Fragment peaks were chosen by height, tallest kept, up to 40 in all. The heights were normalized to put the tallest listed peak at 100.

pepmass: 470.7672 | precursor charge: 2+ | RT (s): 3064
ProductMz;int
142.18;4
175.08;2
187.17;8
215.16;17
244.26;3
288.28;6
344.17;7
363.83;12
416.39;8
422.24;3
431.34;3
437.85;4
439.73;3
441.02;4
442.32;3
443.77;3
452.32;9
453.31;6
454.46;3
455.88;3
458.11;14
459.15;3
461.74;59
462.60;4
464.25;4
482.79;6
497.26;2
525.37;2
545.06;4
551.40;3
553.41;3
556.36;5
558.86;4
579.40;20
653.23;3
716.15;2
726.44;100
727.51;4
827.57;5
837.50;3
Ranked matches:
1) LTFYQLR (99%)
Modified residues: none
Elemental formula: C45H69N11O11
Intensity explained: 69%
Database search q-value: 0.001
Identified fragments: 175.08 y1+, 187.17 a2+, 215.16 b2+, 288.28 y2+, 344.17 b3-H2O+, 363.83 y5++, 416.39 y3+, 461.74 p-H2O++, 525.37 b4+, 579.40 y4+, 726.44 y5+, 727.51 y5+ 13C, 827.57 y6+

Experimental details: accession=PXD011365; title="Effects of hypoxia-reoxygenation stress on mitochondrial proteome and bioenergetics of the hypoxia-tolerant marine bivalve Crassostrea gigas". The biological source of the sample is Magallana gigas. The enzyme used for digestion was trypsin. The data were collected using CID fragmentation. Fragment m/z values are accurate only to about 0.5.